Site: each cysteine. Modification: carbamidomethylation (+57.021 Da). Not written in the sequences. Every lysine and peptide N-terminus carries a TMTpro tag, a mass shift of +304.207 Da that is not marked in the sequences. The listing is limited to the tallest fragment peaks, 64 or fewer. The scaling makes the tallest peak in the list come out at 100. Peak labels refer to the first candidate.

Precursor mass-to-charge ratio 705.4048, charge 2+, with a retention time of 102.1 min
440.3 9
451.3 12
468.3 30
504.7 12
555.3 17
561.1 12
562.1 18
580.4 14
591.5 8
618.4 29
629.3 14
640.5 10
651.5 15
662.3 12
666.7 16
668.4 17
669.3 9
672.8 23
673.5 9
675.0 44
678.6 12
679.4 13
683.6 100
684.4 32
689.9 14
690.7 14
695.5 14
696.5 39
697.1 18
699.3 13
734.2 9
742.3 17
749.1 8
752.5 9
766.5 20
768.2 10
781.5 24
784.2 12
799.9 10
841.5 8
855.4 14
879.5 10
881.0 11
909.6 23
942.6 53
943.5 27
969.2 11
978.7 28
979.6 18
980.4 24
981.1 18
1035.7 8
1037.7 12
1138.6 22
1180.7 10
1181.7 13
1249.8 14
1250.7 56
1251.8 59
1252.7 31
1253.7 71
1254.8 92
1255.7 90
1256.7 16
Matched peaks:
942.6 → y8
696.5 → precursor-H2O(2+)
468.3 → b1
943.5 → y8 iso1
781.5 → b4
909.6 → b5
1138.6 → b7
668.4 → b3
742.3 → y6
555.3 → b2
629.3 → y5
855.4 → y7
1037.7 → b6
640.5 → a3
440.3 → a1
669.3 → b3 iso1
Match: YSILQQTPR
Match probability: 99%
Also possible: none in contention
Modified residues: only the fixed ones | Formula: C57[13C]7H105N15[15N]2O18 | Calculated mass: 1408.7999 Da | Backbone bonds with an ion: 7 of 8 | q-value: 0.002 | Source protein: Desmocollin-3 (DSC3, Q14574) | Position in protein: 282-290 | Protein's organism: Homo sapiens | Order not fixed by the main ion series: P8-R9

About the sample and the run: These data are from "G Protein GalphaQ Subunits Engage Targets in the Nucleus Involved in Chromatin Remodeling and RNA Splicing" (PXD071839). In terms of species, the sample is from Homo sapiens. Sample conditions: strain: HEK293A; material: cells; extract: streptavidin pulldown of biotinylated proteins; multiplexed conditions: Galphaq(Q209L)-TurboID, Galphaq(wild type)-TurboID, TurboID-CaaX control. Peptides were produced with trypsin as the protease. Tandem mass spectra were obtained on Orbitrap Fusion by means of CID fragmentation. Expect fragment mass errors of up to 0.5 m/z.